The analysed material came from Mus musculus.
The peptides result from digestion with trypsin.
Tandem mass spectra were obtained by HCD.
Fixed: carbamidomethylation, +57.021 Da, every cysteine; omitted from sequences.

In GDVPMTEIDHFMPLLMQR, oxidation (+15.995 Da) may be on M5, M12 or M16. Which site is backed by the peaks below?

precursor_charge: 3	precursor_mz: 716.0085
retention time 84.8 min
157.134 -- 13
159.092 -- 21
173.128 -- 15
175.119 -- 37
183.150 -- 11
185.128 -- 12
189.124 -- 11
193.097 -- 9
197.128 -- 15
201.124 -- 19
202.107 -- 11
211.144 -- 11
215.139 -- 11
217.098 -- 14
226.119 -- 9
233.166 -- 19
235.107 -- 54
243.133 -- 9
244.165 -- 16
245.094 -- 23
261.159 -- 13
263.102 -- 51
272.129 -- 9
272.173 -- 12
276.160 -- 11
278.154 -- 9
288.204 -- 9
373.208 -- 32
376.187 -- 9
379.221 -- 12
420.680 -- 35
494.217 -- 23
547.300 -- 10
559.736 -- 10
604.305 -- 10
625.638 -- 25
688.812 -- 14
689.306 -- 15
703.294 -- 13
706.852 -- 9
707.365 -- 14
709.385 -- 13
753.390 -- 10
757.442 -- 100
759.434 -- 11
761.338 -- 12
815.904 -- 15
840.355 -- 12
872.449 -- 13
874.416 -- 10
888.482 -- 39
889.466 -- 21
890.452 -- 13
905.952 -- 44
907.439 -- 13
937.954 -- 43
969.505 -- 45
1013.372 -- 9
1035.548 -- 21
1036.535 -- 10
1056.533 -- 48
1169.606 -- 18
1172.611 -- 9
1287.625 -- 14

When tested against y13++ at 815.904, y7 at 888.482 and y8 at 1035.548, the placement at M5 holds and the placement at M12 does not. Agreement with y6 at 757.442, y7 at 888.482 and y8 at 1035.548 is found for M5 but not for M16. The residue carrying it is M5: GDVPM(ox)TEIDHFMPLLMQR.

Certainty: 99%
Annotated peaks:
175.119,y1
547.300,y4
757.442,y6
379.221,y6++
888.482,y7
1035.548,y8
1172.611,y9
1287.625,y10
815.904,y13++
937.954,y15++
625.638,y15+++
272.129,b3
905.952,y15-CH4SO++
703.294,internal PM(ox)TEID